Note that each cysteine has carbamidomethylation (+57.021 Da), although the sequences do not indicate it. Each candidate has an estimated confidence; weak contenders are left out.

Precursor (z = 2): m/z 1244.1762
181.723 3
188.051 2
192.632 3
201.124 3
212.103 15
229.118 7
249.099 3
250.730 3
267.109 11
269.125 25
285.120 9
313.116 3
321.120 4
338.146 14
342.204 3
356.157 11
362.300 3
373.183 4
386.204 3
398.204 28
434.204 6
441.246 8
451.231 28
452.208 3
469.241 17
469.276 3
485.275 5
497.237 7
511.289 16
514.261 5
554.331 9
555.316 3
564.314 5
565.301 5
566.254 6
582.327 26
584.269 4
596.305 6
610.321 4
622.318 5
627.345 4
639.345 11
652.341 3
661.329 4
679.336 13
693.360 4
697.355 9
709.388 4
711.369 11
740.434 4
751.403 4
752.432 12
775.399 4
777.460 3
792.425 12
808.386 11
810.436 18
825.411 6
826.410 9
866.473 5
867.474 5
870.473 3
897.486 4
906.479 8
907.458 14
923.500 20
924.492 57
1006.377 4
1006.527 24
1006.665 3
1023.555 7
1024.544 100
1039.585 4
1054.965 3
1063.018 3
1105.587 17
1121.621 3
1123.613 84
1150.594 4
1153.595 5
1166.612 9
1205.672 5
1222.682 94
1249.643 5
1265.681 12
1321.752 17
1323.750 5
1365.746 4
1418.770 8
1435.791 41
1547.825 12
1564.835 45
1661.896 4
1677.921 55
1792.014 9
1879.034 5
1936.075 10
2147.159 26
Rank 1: IDIPNGSILENVVVTGNLQILEH (very high, 99%)
Monoisotopic mass: 2486.3381 Da
Organism: Saccharomyces cerevisiae
Neutral mass: 2486.338 Da
Annotated peaks:
m/z 201.124: a2
m/z 212.103: int. PN
m/z 229.118: b2
m/z 267.109: y2-H2O
m/z 269.125: int. PNG
m/z 285.120: y2
m/z 342.204: b3
m/z 356.157: int. PNGS
m/z 386.204: int. TGNL
m/z 398.204: y3
m/z 469.241: int. PNGSI
m/z 469.276: int. NLQI
m/z 511.289: y4
m/z 582.327: a6
m/z 610.321: b6
m/z 622.318: y5-NH3
m/z 639.345: y5
m/z 679.336: b7-H2O
m/z 697.355: b7
m/z 709.388: y13-H2O^2+
m/z 752.432: y6
m/z 792.425: b8-H2O
m/z 810.436: b8
m/z 866.473: y7
m/z 867.474: y7 iso1
m/z 923.500: y8
m/z 1006.527: y9-H2O
m/z 1024.544: y9
m/z 1121.621: y21-NH3^2+
m/z 1123.613: y10
m/z 1166.612: b11
m/z 1222.682: y11
m/z 1265.681: b12
m/z 1321.752: y12
m/z 1418.770: y13-NH3
m/z 1435.791: y13
m/z 1547.825: b15-NH3
m/z 1677.921: y15

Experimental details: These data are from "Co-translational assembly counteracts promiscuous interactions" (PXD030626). Derived from Saccharomyces cerevisiae. Sample details: material: affinity pull-down eluate. Proteins were cut into peptides with trypsin. Data were collected on Orbitrap Fusion Lumos. Peaks come from MaxQuant's processed lists, in which most multiply charged fragments are given as 1+.